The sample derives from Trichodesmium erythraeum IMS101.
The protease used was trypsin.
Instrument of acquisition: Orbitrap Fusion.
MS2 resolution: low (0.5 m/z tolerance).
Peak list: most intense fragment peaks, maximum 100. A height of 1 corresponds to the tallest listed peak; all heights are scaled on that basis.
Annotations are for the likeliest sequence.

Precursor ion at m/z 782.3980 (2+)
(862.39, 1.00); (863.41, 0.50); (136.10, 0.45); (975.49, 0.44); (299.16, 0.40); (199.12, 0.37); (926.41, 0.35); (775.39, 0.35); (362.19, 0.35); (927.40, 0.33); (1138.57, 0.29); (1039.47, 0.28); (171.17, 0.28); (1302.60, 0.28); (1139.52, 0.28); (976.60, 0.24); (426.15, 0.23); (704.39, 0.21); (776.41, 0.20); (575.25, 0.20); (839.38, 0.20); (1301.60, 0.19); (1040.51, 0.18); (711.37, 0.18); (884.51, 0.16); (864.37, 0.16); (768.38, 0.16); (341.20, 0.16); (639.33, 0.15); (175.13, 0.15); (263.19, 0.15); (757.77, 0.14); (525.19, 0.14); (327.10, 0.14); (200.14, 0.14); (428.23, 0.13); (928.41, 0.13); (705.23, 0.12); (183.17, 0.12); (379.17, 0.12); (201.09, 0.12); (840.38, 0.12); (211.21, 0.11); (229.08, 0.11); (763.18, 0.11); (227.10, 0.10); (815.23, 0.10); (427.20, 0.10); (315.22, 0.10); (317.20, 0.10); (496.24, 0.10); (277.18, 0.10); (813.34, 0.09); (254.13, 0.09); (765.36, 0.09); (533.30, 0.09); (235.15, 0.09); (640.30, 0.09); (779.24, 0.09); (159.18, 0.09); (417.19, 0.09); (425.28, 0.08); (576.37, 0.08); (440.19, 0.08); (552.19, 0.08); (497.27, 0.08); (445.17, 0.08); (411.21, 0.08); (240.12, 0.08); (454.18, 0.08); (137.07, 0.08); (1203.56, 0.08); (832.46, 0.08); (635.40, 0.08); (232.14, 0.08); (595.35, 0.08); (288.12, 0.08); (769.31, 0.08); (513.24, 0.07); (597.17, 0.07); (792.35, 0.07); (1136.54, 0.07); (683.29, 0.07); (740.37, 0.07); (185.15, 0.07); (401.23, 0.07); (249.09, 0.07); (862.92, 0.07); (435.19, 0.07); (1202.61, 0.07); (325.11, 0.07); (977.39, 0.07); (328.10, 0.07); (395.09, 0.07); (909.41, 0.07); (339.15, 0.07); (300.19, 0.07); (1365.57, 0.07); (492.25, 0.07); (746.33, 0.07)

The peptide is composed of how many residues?
A total of 13 residues.

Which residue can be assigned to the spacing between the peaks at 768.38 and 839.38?
Gap: 71.00 | Match: alanine (A) | Residue mass: 71.04

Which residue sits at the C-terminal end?
Arginine [R].

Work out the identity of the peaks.
y1 +R	175.13
y2 +G	232.14
y3 +M[+15.9949]	379.17
y4 +L	492.25
y5 +F	639.33
y6 +E	768.38
y7 +A	839.38
y8 +S	926.41
y9 +L	1039.47
y10 +Y	1202.61
y11 +Y	1365.57
y11(2+)	683.29
b2 +VV	199.12
b3 +Y	362.19
b4 +Y	525.19
y8-17	909.41
a2	171.17
imm. Y	136.10
y6 iso1	769.31
y7 iso1	840.38
y9 iso1	1040.51

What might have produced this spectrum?
VVYYLSAEFLM[+15.9949]GR
Confidence: 99%
Other contenders: none

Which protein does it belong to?
Alpha-1,4 glucan phosphorylase (Tery_3694, Q10YB9), residues 85 to 97.

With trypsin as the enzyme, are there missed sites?
Zero.

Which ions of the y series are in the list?
y1, y2, y3, y4, y5, y6, y7, y8, y9, y10 and y11.

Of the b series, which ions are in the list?
b2, b3 and b4.